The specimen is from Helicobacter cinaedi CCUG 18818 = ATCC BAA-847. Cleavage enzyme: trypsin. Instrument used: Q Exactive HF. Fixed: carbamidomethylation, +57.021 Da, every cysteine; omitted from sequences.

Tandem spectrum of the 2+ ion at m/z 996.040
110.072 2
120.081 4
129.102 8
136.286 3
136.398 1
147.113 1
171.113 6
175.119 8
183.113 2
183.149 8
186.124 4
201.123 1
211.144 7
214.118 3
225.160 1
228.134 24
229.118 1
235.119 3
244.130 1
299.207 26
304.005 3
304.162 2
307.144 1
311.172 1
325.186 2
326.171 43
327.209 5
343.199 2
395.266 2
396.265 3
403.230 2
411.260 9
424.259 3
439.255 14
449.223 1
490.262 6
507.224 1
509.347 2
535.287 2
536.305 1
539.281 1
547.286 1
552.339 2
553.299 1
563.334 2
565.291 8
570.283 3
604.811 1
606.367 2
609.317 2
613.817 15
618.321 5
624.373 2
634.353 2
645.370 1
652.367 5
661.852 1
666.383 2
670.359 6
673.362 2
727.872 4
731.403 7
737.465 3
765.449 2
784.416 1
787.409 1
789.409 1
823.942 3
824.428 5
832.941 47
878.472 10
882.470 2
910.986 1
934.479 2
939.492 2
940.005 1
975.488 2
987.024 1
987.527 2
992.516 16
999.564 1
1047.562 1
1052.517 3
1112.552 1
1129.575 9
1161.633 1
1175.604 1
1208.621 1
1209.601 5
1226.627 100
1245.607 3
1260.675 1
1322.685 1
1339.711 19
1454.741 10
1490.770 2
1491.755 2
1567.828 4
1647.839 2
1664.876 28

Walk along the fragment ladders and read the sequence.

Neutral mass 1990.065 Da (precursor m/z 996.040, 2+).

The y-ion series, read from the C-terminus, with a start of 19.018 (water plus a proton):
y1 175.119: +156.101 = R
y2 304.162: +129.043 = E
y3 403.230: +99.068 = V
y4 490.262: +87.032 = S
y5 618.321: +128.059 = Q
y6 731.403: +113.082 = L/I
y7 878.472: +147.069 = F
y8 992.516: +114.044 = N
y9 1129.575: +137.059 = H
y10 1226.627: +97.052 = P
y11 1339.711: +113.084 = L/I
y12 1454.741: +115.030 = D
y13 1567.828: +113.087 = L/I
y14 1664.876: +97.048 = P
How far from the last y ion to MH+? 326.20 = a stretch of undetermined residues

b-ion series, N-terminus onward, starting at 1.007 (a proton):
b2 171.113: +170.106 = a gap, perhaps A + V, or G + L/I
b3 228.134: +57.021 = G
b5 424.259: +196.125 = a gap, perhaps P + V
b7 652.367: +228.108 = a gap, perhaps D + L/I, or E + V, or M + P
b8 765.449: +113.082 = L/I
b10 999.564: +234.115 = a gap, perhaps A + Y, or F + S, or H + P
b12 1260.675: +261.111 = a gap, perhaps F + N

The complement of y 1664.876 lies 99.07 from b 228.134: V

Sequence with mass gaps: <gap 170.106>GVPLDLPHNFLQSVER. Each L may be isoleucine.

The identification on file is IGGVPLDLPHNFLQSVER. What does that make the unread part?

170.106: IG, 170.106 by calculation
Peptide mass: 1990.064 Da (calculated).

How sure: 0.99
What each peak is:
y1+ 175.12
y2+ 304.16
y3+ 403.23
y4+ 490.26
y5+ 618.32
y6+ 731.40
y7+ 878.47
y8+ 992.52
y9+ 1129.58
y9++ 565.29
y10+ 1226.63
y10++ 613.82
y11+ 1339.71
y11++ 670.36
y12+ 1454.74
y12++ 727.87
y13+ 1567.83
y13++ 784.42
y14+ 1664.88
y14++ 832.94
y15++ 882.47
y16++ 910.99
y17++ 939.49
b2+ 171.11
b3+ 228.13
b5+ 424.26
b7+ 652.37
b8+ 765.45
b10+ 999.56
b12+ 1260.68
y8-NH3+ 975.49
y9-NH3+ 1112.55
y10-H2O+ 1208.62
y10-NH3+ 1209.60
y10-H2O++ 604.81
y11-NH3+ 1322.69
y11-NH3++ 661.85
y14-NH3+ 1647.84
y14-H2O++ 823.94
y14-NH3++ 824.43
b7-H2O+ 634.35
a7+ 624.37
prec-NH3++ 987.53
int. PL-CO 183.15
int. LD-CO 201.12
int. PL 211.14
int. GGV 214.12
int. LD 229.12
int. PH 235.12
int. GGVP 311.17
int. PLD 326.17
int. PLDL 439.26
int. PLDLP 536.31
int. PHNFL 609.32
int. PLDLPH 673.36
immonium H 110.07
immonium F 120.08